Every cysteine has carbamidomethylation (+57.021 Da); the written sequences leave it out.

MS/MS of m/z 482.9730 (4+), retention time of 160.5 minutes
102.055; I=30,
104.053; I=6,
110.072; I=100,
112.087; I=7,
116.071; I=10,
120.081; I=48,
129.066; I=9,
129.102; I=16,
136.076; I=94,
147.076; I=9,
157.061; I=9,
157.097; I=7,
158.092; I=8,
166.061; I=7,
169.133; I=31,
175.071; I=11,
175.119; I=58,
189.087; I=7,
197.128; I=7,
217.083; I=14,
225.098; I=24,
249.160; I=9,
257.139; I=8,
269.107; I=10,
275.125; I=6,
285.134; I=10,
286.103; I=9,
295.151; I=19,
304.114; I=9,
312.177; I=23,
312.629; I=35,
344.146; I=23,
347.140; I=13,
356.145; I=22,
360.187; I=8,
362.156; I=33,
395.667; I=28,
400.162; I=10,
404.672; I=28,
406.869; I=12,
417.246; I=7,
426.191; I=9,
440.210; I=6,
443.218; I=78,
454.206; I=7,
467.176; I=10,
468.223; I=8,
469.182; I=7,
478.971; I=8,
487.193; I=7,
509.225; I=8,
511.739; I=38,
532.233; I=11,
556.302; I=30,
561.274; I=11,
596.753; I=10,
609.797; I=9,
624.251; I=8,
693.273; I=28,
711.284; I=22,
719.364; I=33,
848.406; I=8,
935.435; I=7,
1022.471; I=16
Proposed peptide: SHHFDSPVSSEYIMHR (99%)
Chemical formula: C84H121N25O26S
Monoisotopic mass: 1927.8635 Da
Intensity explained: 93%
Bonds covered: 14 of 15
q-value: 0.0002
Source protein: Bm10259, isoform a (Bm10259, A0A0I9N5Z9)
Residues: 779-794
Protein's organism: Brugia malayi
Neutral mass: 1927.863 Da
Peak assignments: {"102.055": "immonium E", "104.053": "immonium M", "110.072": "immonium H", "112.087": "immonium R-17", "120.081": "immonium F", "136.076": "immonium Y", "147.076": "int(SS-28)", "157.061": "int(SS-18)", "158.092": "y1-17", "169.133": "int(PV-28)", "175.071": "int(SS)", "175.119": "y1", "189.087": "int(SE-28)", "197.128": "int(PV)", "217.083": "int(SE)", "225.098": "b2", "257.139": "int(HF-28)", "269.107": "int(MH)", "275.125": "int(HH)", "285.134": "int(HF)", "286.103": "int(SSE-18)", "295.151": "y2-17", "304.114": "int(SSE)", "312.177": "y2", "312.629": "b5^2", "344.146": "b3-18", "347.140": "b6-18^2", "356.145": "b6^2", "360.187": "y5^2", "362.156": "b3", "395.667": "b7-18^2", "400.162": "int(HFD)", "404.672": "b7^2", "406.869": "y10^3", "426.191": "y3-17", "443.218": "y3", "454.206": "b8^2", "467.176": "int(SSEY)", "468.223": "y7^2", "487.193": "int(HFDS)", "509.225": "b4", "511.739": "y8^2", "532.233": "b10-18^2", "556.302": "y4", "561.274": "y9^2", "596.753": "b11-18^2", "609.797": "y10^2", "624.251": "b5", "693.273": "b6-18", "711.284": "b6", "719.364": "y5", "848.406": "y6", "935.435": "y7", "1022.471": "y8"}

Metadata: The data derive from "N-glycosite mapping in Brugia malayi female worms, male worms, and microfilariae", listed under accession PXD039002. The sample under study is from Brugia malayi. Experimental condition: material: whole worms; time: adult male; treatment: PNGase F deglycosylation in 18O water; extract: total tryptic peptides (no enrichment). Cleaved with trypsin. The mass spectrometer was Q Exactive.